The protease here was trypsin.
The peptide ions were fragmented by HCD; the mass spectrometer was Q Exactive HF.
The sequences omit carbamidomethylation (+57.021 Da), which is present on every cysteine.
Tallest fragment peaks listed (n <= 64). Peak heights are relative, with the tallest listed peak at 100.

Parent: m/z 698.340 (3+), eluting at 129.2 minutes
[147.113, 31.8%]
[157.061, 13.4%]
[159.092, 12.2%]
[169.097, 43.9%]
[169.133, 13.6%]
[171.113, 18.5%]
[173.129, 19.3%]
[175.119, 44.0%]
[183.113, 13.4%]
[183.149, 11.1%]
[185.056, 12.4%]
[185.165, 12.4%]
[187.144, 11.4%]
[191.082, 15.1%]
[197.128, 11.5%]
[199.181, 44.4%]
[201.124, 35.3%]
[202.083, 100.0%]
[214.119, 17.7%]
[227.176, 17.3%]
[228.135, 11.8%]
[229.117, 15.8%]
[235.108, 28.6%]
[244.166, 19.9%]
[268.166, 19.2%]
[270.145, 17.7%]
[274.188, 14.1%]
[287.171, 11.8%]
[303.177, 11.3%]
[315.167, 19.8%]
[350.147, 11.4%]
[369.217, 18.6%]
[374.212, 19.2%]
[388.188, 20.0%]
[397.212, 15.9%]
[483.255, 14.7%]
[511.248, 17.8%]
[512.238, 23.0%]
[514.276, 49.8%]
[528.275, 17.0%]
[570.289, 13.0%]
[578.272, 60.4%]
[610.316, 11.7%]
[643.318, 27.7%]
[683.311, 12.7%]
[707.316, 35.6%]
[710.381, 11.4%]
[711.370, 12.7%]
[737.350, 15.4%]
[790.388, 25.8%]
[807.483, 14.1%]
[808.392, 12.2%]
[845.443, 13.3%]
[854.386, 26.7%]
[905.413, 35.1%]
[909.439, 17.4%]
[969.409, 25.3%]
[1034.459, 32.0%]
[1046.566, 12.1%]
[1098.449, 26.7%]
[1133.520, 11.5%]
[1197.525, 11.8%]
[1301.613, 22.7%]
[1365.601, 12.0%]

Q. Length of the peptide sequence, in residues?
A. It contains 20 residues.

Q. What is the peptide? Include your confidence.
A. SNIGGVVTPAVEDFEGM[+15.9949]AQR (confident)

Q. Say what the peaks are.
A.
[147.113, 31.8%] [none]
[157.061, 13.4%] [none]
[159.092, 12.2%] [none]
[169.097, 43.9%] [none]
[169.133, 13.6%] [none]
[171.113, 18.5%] [none]
[173.129, 19.3%] [none]
[175.119, 44.0%] [y1]
[183.113, 13.4%] [none]
[183.149, 11.1%] [none]
[185.056, 12.4%] [b2-NH3]
[185.165, 12.4%] [none]
[187.144, 11.4%] [none]
[191.082, 15.1%] [none]
[197.128, 11.5%] [none]
[199.181, 44.4%] [none]
[201.124, 35.3%] [none]
[202.083, 100.0%] [b2]
[214.119, 17.7%] [internal-GGV]
[227.176, 17.3%] [none]
[228.135, 11.8%] [internal-IGG]
[229.117, 15.8%] [none]
[235.108, 28.6%] [none]
[244.166, 19.9%] [none]
[268.166, 19.2%] [internal-PAV]
[270.145, 17.7%] [internal-TPA]
[274.188, 14.1%] [none]
[287.171, 11.8%] [a3]
[303.177, 11.3%] [y2]
[315.167, 19.8%] [b3]
[350.147, 11.4%] [none]
[369.217, 18.6%] [internal-VTPA]
[374.212, 19.2%] [y3]
[388.188, 20.0%] [none]
[397.212, 15.9%] [none]
[483.255, 14.7%] [none]
[511.248, 17.8%] [b6-NH3]
[512.238, 23.0%] [internal-PAVED]
[514.276, 49.8%] [y5-CH4SO]
[528.275, 17.0%] [b6]
[570.289, 13.0%] [none]
[578.272, 60.4%] [y5]
[610.316, 11.7%] [b7-NH3]
[643.318, 27.7%] [y6-CH4SO]
[683.311, 12.7%] [y12²⁺]
[707.316, 35.6%] [y6]
[710.381, 11.4%] [b8-H2O]
[711.370, 12.7%] [b8-NH3]
[737.350, 15.4%] [none]
[790.388, 25.8%] [y7-CH4SO]
[807.483, 14.1%] [none]
[808.392, 12.2%] [none]
[845.443, 13.3%] [none]
[854.386, 26.7%] [y7]
[905.413, 35.1%] [y8-CH4SO]
[909.439, 17.4%] [none]
[969.409, 25.3%] [y8]
[1034.459, 32.0%] [y9-CH4SO]
[1046.566, 12.1%] [none]
[1098.449, 26.7%] [y9]
[1133.520, 11.5%] [y10-CH4SO]
[1197.525, 11.8%] [y10]
[1301.613, 22.7%] [y12-CH4SO]
[1365.601, 12.0%] [y12]